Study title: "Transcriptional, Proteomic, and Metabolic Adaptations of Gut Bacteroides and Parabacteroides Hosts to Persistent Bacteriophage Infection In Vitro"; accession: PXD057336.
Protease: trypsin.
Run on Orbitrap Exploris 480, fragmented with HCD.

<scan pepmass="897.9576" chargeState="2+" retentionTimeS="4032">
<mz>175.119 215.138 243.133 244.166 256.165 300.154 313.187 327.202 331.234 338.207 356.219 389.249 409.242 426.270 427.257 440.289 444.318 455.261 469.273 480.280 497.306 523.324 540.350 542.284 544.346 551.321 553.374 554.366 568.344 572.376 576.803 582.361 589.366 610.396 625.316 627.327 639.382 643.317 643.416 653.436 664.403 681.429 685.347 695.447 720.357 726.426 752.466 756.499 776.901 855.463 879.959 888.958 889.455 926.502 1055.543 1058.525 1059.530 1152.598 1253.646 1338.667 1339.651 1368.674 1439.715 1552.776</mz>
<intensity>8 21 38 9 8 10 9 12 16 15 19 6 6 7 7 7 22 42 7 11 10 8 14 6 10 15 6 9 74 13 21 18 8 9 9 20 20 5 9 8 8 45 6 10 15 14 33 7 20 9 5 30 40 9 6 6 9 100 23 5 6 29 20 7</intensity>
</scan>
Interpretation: ELLADTPEAEHSLLTR (confidence 0.90)
Molecular formula: C77H127N21O28 | Theoretical neutral mass: 1793.9159 Da | Share of listed intensity explained: 50% | Stretches of unproven order: E1-L2, S12-L13, L14-T15
Ions assigned:
y1 175.12
a2 215.14
b2 243.13
int(LAD) 300.15
b3-H2O 338.21
b3 356.22
y3 389.25
b4-H2O 409.24
b4 427.26
b5 542.28
y10++ 576.80
y5 589.37
b6-H2O 625.32
y11++ 627.33
y13++ 720.36
y6 726.43
y14++ 776.90
y7 855.46
parent-H2O++ 888.96
parent-NH3++ 889.46
y8 926.50
y9 1055.54
y10 1152.60
y11 1253.65
y12 1368.67
y13 1439.72
y14 1552.78